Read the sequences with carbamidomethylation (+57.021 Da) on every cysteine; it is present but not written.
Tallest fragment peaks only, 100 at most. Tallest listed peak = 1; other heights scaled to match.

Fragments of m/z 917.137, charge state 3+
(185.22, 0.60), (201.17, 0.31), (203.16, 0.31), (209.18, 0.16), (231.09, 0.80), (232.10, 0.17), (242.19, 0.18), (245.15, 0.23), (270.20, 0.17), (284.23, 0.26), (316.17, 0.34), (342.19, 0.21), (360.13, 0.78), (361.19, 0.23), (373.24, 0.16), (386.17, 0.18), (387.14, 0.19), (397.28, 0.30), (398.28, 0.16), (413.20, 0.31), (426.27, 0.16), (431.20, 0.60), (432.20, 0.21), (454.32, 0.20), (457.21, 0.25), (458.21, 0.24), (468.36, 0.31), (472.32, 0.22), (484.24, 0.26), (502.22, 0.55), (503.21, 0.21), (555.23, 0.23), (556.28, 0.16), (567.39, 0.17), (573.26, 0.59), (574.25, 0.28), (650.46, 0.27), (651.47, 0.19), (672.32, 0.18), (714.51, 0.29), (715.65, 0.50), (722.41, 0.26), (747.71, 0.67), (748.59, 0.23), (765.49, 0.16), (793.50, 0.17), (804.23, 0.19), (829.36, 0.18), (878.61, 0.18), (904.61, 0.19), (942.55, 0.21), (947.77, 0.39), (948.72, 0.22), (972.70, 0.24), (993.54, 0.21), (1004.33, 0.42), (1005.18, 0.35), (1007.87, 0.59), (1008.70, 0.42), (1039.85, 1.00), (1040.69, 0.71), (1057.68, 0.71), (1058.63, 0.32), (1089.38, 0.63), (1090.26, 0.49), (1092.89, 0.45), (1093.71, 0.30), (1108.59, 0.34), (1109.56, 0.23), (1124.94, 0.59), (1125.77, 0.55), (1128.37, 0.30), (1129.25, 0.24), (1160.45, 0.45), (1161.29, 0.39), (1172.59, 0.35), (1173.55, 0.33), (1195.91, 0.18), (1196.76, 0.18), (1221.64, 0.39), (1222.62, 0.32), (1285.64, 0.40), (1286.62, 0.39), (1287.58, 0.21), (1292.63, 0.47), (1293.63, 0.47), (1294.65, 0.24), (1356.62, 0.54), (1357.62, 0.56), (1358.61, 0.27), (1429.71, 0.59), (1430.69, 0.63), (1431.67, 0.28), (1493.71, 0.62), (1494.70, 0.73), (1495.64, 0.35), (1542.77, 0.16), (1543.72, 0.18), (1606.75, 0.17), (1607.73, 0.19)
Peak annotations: y1 185.22, y2 284.23, y3 397.28, y4 468.36, y5 567.39, y6 714.51, y7 829.36, y8 942.55, y9 1057.68, y10 1172.59, y11 1285.64, y12 1356.62, y13 1493.71, y13^2+ 747.71, y14 1606.75, y14^2+ 804.23, y17^2+ 947.77, y18^2+ 1004.33, y19^2+ 1039.85, y20^2+ 1089.38, y21^2+ 1124.94, y22^2+ 1160.45, y23^2+ 1195.91, b2 231.09, b3 360.13, b4 431.20, b5 502.22, b6 573.26, b7 672.32, b3-H2O 342.19, b4-H2O 413.20, b5-H2O 484.24, b6-H2O 555.23, a2 203.16, b3 13C 361.19, b4 13C 432.20, b5 13C 503.21, b6 13C 574.25, y9 13C 1058.63, y10 13C 1173.55, y11 13C 1286.62, y12 13C 1357.62, y14 13C 1607.73
Best hit: DDEAAAVALSSLIHALDDLDM(+15.99)VAIVR(+10.01) [0.99]
Mods: oxidation on M21 and a heavy SILAC label on R26; Molecular formula: C111[13C]6H195N27[15N]4O42S; Cleavages seen: 22 of 25; From protein: X-ray repair cross-complementing protein 5 (XRCC5, P13010); Protein's organism: Homo sapiens; Residues whose order the peaks leave open: S10-L12

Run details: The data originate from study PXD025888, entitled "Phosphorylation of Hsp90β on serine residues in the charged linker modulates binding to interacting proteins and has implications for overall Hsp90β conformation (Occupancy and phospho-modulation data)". The sample material stems from Homo sapiens. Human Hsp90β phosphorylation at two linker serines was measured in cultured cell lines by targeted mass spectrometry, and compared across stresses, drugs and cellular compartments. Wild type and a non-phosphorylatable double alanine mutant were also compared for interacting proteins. Run on Orbitrap Fusion. MS2 resolution: low (0.5 m/z tolerance).